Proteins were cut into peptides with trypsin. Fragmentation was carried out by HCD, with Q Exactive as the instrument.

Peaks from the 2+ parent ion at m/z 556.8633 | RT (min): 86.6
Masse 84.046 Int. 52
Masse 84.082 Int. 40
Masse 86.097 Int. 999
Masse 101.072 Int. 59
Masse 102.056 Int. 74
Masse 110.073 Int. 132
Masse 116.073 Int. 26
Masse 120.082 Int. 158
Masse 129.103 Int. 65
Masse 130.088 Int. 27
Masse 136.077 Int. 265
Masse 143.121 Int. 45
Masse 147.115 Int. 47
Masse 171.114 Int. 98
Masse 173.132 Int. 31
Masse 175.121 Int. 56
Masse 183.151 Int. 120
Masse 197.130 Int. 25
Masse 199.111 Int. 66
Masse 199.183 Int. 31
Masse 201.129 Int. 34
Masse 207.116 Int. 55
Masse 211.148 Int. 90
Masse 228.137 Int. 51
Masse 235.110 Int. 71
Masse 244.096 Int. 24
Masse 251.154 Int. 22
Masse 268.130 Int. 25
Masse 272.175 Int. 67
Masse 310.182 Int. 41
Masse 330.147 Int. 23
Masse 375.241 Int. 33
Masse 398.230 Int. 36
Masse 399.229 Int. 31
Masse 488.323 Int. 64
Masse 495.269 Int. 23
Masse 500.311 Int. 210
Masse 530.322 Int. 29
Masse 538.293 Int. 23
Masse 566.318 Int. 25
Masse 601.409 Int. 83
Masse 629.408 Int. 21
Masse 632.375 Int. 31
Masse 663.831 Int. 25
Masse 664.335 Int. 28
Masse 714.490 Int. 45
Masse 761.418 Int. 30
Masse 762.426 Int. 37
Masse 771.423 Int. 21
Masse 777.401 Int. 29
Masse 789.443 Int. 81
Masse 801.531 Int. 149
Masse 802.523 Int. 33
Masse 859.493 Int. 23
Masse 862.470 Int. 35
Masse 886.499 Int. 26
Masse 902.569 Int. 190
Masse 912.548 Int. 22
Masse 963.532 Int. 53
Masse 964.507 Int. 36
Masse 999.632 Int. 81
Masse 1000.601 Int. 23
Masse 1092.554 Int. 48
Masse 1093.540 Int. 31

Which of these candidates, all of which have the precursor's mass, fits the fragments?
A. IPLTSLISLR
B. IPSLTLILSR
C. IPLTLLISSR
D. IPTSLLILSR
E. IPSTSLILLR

D.

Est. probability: 0.99
Ion assignments:
- imm(L/I), 86.097
- int(PT-CO), 171.114
- y1, 175.121
- a2, 183.151
- int(PT), 199.111
- b2, 211.148
- y3, 375.241
- b4, 399.229
- y4, 488.323
- y9²⁺, 500.311
- y5, 601.409
- y6, 714.490
- y7, 801.531
- y8, 902.569
- y9, 999.632